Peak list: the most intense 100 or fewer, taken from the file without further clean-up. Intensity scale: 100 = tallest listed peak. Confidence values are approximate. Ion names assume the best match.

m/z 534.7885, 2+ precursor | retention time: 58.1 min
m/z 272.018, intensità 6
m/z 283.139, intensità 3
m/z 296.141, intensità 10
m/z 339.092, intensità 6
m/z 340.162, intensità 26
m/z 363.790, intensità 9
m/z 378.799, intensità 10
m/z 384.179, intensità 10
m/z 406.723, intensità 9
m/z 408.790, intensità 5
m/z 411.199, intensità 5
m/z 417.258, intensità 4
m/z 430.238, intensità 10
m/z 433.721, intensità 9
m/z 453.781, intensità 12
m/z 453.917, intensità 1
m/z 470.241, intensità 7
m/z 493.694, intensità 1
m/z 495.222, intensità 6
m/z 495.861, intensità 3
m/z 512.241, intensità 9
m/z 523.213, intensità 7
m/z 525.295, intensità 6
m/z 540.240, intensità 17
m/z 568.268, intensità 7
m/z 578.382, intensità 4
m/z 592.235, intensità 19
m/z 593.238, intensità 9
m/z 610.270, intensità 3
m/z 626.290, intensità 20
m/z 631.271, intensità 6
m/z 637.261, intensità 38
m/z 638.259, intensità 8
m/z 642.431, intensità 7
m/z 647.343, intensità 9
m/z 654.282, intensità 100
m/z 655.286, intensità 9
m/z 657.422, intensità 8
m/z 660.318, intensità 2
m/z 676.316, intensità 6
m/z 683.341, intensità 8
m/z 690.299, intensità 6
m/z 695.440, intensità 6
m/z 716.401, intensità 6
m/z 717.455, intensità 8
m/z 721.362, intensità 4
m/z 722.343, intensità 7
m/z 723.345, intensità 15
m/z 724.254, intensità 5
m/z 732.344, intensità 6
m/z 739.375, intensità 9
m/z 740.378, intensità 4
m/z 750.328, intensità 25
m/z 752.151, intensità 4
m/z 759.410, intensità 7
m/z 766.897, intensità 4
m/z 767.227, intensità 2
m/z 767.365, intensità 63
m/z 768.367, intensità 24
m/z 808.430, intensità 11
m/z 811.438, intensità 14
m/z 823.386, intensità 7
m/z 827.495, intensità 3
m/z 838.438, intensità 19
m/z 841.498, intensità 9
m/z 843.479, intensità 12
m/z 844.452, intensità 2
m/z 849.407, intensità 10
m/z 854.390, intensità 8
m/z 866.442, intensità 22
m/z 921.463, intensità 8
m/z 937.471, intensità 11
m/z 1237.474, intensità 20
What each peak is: b6 at 654.282, b7 at 767.365, b6-NH3 at 637.261, b3 at 340.162, b7 13C at 768.367, b8 at 866.442, a6 at 626.290, a8 at 838.438, b5 at 540.240, b9 at 937.471, b8-NH3 at 849.407, b6 13C at 655.286, a7 at 739.375, b6-NH3 13C at 638.259, b5-NH3 at 523.213, b4 at 411.199, a7 13C at 740.378
Matches:
- (+57.02)-GPQAENIVAL - likely
Neutral mass: 1067.562 Da

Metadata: Digestion: trypsin. Spectra from timsTOF Pro.